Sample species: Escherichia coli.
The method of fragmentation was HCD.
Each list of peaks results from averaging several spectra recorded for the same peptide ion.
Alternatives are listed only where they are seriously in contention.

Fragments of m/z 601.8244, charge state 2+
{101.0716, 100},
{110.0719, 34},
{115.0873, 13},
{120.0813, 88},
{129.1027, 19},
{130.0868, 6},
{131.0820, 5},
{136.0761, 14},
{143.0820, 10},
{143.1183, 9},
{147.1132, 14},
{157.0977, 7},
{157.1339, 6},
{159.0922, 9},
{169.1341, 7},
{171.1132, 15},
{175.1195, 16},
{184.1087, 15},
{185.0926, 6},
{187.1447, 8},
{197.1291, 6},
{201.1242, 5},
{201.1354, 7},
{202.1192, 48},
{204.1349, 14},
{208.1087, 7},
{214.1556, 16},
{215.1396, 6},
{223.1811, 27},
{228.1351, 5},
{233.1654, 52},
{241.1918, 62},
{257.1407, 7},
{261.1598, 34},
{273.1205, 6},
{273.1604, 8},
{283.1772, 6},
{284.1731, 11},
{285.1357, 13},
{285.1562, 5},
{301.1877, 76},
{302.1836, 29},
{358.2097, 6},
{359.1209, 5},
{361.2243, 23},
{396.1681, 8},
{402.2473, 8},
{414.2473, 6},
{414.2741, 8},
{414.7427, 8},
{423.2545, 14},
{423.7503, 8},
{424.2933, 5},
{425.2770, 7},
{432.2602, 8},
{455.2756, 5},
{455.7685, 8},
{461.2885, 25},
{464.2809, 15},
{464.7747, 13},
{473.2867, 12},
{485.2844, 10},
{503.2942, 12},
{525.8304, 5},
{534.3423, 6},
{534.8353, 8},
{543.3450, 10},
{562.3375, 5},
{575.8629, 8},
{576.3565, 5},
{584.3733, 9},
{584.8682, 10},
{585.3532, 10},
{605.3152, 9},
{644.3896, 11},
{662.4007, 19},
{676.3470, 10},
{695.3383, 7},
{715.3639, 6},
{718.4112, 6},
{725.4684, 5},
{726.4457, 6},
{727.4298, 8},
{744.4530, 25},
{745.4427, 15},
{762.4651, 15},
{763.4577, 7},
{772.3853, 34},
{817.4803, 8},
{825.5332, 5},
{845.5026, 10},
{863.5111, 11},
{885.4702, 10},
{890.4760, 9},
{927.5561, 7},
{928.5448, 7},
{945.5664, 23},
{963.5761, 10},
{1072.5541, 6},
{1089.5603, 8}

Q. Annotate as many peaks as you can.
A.
147.1132  y1
204.1349  y2
301.1877  y3
414.2741  y4
715.3639  y7
772.3853  y8
885.4702  y9
1089.5603  y11
171.1132  b2
129.1027  y1-H2O
130.0868  y1-NH3
283.1772  y3-H2O
143.1183  a2
228.1351  internal-IGG
359.1209  internal-GGED
120.0813  imm F

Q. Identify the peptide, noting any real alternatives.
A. IGFIGGEDLPGK
Confidence in the match: very strong
Not ruled out: n/a

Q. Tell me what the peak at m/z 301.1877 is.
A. The peak at m/z 301.1877 is the ion y3, which here means the last 3 residues (PGK), charge 1+.

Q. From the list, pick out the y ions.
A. y1, y2, y3, y4, y7, y8, y9 and y11.

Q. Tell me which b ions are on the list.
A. b2.